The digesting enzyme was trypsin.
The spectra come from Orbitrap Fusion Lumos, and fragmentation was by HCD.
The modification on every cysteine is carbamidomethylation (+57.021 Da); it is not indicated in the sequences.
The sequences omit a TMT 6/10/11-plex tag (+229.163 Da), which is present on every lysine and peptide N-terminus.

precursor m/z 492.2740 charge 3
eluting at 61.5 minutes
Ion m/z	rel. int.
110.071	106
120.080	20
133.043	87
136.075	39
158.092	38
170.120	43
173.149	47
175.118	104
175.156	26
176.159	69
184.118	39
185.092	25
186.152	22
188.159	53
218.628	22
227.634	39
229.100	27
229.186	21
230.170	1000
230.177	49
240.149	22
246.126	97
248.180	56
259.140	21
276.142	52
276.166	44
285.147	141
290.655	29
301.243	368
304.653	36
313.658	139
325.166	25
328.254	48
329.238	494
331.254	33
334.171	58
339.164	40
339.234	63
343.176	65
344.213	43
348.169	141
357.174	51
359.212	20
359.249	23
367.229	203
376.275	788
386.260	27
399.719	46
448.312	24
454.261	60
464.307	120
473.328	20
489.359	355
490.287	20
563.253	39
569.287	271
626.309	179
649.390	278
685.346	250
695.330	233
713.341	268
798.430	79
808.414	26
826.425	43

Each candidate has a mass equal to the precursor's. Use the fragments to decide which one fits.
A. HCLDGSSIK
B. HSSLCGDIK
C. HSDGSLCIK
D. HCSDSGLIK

The answer is HSDGSLCIK, option C.

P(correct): 0.99
Ion assignments:
110.071 → immonium H
133.043 → immonium C(cam)
184.118 → b1++
218.628 → b2-H2O++
227.634 → b2++
230.170 → cleaved tag
276.142 → b3-H2O++
285.147 → b3++
304.653 → b4-H2O++
313.658 → b4++
339.234 → a1+
348.169 → b5-H2O++
357.174 → b5++
359.249 → y1-NH3+
367.229 → b1+
376.275 → y1+
454.261 → b2+
489.359 → y2+
569.287 → b3+
626.309 → b4+
649.390 → y3+
685.346 → a5+
695.330 → b5-H2O+
713.341 → b5+
798.430 → a6+
808.414 → b6-H2O+
826.425 → b6+